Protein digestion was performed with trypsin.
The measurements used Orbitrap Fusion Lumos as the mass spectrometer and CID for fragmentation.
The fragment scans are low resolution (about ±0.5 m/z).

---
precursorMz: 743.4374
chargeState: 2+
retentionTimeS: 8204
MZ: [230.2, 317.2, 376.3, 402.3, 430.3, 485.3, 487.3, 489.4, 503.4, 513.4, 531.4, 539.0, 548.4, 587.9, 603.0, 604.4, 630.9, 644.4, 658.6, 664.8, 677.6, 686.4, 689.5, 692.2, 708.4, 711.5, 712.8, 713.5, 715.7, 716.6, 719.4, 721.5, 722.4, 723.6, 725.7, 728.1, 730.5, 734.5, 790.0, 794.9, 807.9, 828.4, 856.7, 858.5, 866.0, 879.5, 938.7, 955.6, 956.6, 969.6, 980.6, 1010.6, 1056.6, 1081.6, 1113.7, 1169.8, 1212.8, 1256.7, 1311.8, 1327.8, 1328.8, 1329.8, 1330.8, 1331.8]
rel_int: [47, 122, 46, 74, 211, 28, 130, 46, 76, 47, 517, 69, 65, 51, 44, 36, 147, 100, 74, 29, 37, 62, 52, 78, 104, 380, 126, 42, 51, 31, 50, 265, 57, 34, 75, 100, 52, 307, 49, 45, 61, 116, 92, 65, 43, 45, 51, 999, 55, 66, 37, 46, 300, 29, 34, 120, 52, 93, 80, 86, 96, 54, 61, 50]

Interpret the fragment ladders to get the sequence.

Since the precursor at m/z 743.4374 has charge 2+, its neutral mass is 1484.860 Da.

y ladder (C-terminus first), start = water + proton (19.018):
y ion 858.5: +839.5 = an unread stretch
y ion 955.6: +97.1 = P
y ion 1056.6: +101.0 = T
y ion 1169.8: +113.2 = L/I
MH+ exceeds the last y ion by 316.1, corresponding to S with the terminal +229.16

b-ion ladder, read starting at the N-terminus, from a single proton (1.007):
b1 317.2: +316.2 = S with the terminal +229.16
b3 531.4: +214.2 = a gap that may be D + V, or L/I + T (this step gives no order)
b ion 856.7: +325.3 = an unread stretch
b ion 969.6: +112.9 = L/I
b ion 1113.7: +144.1 = a gap that may be G + S (this step gives no order)
b ion 1212.8: +99.1 = V
b ion 1311.8: +99.0 = V
Whole peptide (MH+, less water) minus the last b ion: 156.1 = R

The complement of y 858.5 lies 228.3 from b 856.7: a gap that may be D + L/I, or E + V, or M + P, or N + N (this step gives no order)

Partial sequence: (tmt)-SLTP{228.3}L{144.1}VVR. L is written for L/I.

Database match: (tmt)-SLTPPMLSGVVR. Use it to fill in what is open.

PM accounts for the 228.3 gap (calc. 228.093).
SG accounts for the 144.1 gap (calc. 144.053).
The peptide's calculated mass is 1484.859 Da.

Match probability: 0.99
Assigned peaks: {"955.6": "y9", "531.4": "b3", "734.5": "prec-H2O++", "1056.6": "y10", "430.3": "y4 or b2", "317.2": "b1", "1169.8": "y11", "856.7": "b6", "1311.8": "b11", "503.4": "a3", "402.3": "a2", "969.6": "b7", "858.5": "y8", "956.6": "y9 iso1", "1212.8": "b10", "513.4": "b3-H2O", "1113.7": "b9"}